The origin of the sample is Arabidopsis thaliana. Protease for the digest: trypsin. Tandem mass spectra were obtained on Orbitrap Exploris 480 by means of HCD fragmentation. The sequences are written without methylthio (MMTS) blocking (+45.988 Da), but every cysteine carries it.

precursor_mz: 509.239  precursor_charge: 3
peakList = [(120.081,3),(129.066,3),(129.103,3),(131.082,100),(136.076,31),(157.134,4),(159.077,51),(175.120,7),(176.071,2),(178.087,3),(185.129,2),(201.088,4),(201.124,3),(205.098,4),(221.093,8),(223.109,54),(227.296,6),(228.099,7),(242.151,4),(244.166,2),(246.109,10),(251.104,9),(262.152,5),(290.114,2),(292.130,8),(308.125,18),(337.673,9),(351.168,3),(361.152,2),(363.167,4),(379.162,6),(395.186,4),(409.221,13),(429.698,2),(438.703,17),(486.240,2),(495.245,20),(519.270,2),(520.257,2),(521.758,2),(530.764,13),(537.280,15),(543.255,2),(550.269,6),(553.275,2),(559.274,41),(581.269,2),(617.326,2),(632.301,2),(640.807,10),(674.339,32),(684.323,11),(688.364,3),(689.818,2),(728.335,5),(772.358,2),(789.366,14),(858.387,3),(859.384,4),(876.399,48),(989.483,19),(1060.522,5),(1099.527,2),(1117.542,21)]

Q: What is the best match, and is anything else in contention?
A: SASYGALSDHQFSR - 99%

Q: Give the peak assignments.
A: 120.08 = imm(F) | 129.07 = internal-GA | 131.08 = a(2) | 136.08 = imm(Y) | 157.13 = internal-AL-CO | 159.08 = b(2) | 175.12 = y(1) | 185.13 = internal-AL | 201.12 = internal-LS | 221.09 = internal-YG | 223.11 = internal-SY-CO | 228.10 = b(3)-H2O | 242.15 = internal-GAL | 246.11 = b(3) | 251.10 = internal-SY | 262.15 = y(2) | 290.11 = internal-SYG-H2O | 292.13 = internal-YGA | 308.13 = internal-SYG | 337.67 = y(5)^2+ | 363.17 = internal-QFS | 379.16 = internal-ASYG | 395.19 = y(6)^2+ | 409.22 = y(3) | 429.70 = y(7)-H2O^2+ | 438.70 = y(7)^2+ | 486.24 = y(8)-H2O^2+ | 495.25 = y(8)^2+ | 519.27 = y(4)-H2O | 520.26 = y(4)-NH3 | 521.76 = y(9)-H2O^2+ | 530.76 = y(9)^2+ | 537.28 = y(4) | 550.27 = y(10)-H2O^2+ | 559.27 = y(10)^2+ | 632.30 = b(7)-H2O | 640.81 = y(11)^2+ | 674.34 = y(5) | 684.32 = y(12)^2+ | 789.37 = y(6) | 858.39 = y(7)-H2O | 859.38 = y(7)-H2O isotope | 876.40 = y(7) | 989.48 = y(8) | 1060.52 = y(9) | 1099.53 = y(10)-H2O | 1117.54 = y(10)

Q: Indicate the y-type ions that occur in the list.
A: y1, y2, y3, y4, y5, y6, y7, y8, y9, y10, y11 and y12.

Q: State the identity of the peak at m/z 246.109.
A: The signal at m/z 246.109 corresponds to b(3), namely the first 3 residues (SAS), charge 1+.

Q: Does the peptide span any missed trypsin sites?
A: No, none.

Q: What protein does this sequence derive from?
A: Methylenetetrahydrofolate reductase (NADH) 2 (MTHFR2, O80585), residues 359 to 372; number of other genes with the same peptide: 3.